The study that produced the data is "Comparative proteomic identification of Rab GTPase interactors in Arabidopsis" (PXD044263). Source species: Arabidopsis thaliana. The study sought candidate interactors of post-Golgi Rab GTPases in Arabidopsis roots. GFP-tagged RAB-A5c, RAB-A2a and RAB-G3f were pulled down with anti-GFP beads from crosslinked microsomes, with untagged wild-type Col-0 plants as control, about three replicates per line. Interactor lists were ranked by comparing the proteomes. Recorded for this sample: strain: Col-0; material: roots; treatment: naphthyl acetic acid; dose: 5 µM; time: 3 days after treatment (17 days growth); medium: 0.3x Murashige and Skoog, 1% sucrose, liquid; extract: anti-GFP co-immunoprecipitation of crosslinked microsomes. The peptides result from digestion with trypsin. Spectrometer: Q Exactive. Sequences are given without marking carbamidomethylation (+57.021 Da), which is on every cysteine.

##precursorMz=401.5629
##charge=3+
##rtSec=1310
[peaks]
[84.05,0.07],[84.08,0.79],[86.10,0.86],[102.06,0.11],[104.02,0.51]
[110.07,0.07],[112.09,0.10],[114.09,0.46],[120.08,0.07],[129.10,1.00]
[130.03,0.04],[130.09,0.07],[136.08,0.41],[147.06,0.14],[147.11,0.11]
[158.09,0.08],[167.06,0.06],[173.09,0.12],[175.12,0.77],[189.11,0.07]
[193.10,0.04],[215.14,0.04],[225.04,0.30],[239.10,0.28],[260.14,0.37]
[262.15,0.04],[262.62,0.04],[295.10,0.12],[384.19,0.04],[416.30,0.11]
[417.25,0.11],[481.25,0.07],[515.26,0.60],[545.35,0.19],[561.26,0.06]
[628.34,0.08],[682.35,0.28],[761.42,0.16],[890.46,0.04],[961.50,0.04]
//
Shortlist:
- LKAESEKLER: 99%
Chemical formula: C51H91N15O18; Calculated mass: 1201.6667 Da; Source protein: Alanine-tRNA ligase (At2g45060, Q94AZ5); Protein's organism: Arabidopsis thaliana; Measured neutral mass: 1201.667 Da; Residues the ladder does not order: L1-K2, S5-E6, L8-E9
Annotated peaks: 84.05 immonium E-H2O; 84.08 immonium K-NH3; 86.10 immonium L/I; 102.06 immonium E; 112.09 immonium R-NH3; 158.09 y1-NH3; 175.12 y1; 417.25 y3; 481.25 y8²⁺; 545.35 y4; 761.42 y6; 890.46 y7; 961.50 y8